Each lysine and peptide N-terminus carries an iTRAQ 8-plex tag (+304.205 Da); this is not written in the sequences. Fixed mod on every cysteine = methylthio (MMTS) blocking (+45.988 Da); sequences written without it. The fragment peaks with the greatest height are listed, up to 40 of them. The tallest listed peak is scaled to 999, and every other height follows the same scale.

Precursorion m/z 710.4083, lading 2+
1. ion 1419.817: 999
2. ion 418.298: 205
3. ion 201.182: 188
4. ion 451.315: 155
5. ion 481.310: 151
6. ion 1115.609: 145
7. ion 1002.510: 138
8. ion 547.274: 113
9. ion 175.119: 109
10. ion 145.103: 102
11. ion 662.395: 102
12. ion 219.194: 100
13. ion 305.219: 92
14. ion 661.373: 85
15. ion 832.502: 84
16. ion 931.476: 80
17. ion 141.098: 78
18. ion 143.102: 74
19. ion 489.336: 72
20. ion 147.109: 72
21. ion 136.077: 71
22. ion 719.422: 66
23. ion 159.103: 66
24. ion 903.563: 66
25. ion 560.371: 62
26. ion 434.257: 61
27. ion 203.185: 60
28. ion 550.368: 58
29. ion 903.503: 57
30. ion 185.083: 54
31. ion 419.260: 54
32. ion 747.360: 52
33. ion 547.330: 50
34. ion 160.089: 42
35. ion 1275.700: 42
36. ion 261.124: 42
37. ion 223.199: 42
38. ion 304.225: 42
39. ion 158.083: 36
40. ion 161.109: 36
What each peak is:
m/z 175.119: y(1) +R
m/z 547.274: y(5)
m/z 747.360: y(7) +AE
m/z 931.476: y(9) +AI
m/z 1002.510: y(10) +A
m/z 418.298: b(1) +L
m/z 489.336: b(2) +A
m/z 560.371: b(3) +A
m/z 1419.817: parent
ID: LAAIAESGVER
Estimated confidence: 99%
Modifications: only the fixed ones; Explained intensity: 44%; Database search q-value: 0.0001; Protein: Proteasome subunit beta type-6 (PSMB6, P28072); Residues: 210-220; Organism: Homo sapiens; Measured neutral mass: 1418.802 Da; Order taken from the database: A5-E6, S7-E10

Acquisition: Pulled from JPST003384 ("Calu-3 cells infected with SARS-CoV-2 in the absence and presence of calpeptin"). Source species: Homo sapiens. Experimental condition: strain: Calu-3; material: cells. Digestion protease: trypsin. These spectra were measured on TripleTOF 5600.